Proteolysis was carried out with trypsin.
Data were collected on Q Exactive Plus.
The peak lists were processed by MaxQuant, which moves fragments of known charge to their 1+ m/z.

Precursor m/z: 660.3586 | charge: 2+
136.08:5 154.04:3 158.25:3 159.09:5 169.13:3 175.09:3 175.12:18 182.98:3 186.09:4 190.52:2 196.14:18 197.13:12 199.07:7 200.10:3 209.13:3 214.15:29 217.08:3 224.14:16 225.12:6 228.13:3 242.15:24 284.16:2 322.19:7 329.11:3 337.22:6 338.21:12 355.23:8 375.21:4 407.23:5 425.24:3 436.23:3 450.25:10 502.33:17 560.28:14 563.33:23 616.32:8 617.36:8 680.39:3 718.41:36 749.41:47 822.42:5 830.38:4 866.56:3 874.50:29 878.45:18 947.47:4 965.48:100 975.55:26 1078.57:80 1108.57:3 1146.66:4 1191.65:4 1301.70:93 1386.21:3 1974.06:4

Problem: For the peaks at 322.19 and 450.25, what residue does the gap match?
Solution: The interval measures 128.06 and matches glutamine (Q), residue mass 128.06.

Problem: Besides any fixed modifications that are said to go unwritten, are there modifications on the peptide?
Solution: Nope.

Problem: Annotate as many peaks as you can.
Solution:
965.48: y7
1078.57: y8
749.41: y5
214.15: a2
242.15: b2
563.33: y4
175.12: y1
878.45: y6
224.14: b2-18
338.21: b3-17
450.25: y3
355.23: b3
322.19: y2
199.07: int. SE-18
225.12: b2-17
337.22: b3-18
159.09: immonium W
947.47: y7-18
1191.65: y9
425.24: b4-17
217.08: int. SE

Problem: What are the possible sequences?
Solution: QLLSEWLQFR
Reliability: 99%

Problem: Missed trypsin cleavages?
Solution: No missed sites.

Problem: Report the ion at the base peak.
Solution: The signal at m/z 965.48 is annotated y7: the last 7 residues (SEWLQFR), charge 1+.

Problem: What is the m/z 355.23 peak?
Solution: For m/z 355.23, the assignment is b3: the first 3 residues (QLL), charge 1+.